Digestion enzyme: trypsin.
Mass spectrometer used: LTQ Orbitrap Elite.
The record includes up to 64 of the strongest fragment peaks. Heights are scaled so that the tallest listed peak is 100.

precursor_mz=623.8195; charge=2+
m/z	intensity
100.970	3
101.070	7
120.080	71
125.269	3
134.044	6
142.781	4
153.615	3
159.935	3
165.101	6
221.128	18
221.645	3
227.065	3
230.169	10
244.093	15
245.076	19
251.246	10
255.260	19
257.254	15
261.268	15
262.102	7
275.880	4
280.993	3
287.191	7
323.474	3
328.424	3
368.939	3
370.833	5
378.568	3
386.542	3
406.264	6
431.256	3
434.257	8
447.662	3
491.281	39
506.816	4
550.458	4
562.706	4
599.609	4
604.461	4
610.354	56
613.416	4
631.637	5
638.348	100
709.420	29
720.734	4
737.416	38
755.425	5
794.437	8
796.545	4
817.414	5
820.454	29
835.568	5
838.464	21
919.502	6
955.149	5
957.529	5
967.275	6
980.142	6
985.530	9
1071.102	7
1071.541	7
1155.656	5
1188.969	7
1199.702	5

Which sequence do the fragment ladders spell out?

For the precursor at m/z 623.8195 in charge state 2+, the neutral mass is 1245.624 Da.

The b ions, taken from the N-terminus, build up from a proton (1.007):
b1 287.191: +286.184 = G with the terminal +229.16
b2 434.257: +147.066 = F
b3 491.281: +57.024 = G
b4 638.348: +147.067 = F
b5 737.416: +99.068 = V
b6 838.464: +101.048 = T
b7 985.530: +147.066 = F
MH+ less water exceeds the last b ion by 243.09, corresponding to a gap that fits D + Q, or E + N, or G + W (order open)

Sequence with mass gaps: (tmt)-GFGFVTF[243.09].

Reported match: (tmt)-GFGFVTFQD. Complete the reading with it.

243.09 Da is QD, whose residues add up to 243.086.
The peptide's calculated mass is 1245.623 Da.

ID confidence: firm
Fragment assignments: 101.070 is immonium Q, 120.080 is immonium F, 134.044 is y1, 230.169 is intact tag, 244.093 is y2-H2O, 245.076 is y2-NH3, 262.102 is y2, 287.191 is b1, 406.264 is a2, 434.257 is b2, 491.281 is b3, 610.354 is a4, 638.348 is b4, 709.420 is a5, 737.416 is b5, 820.454 is b6-H2O, 838.464 is b6, 985.530 is b7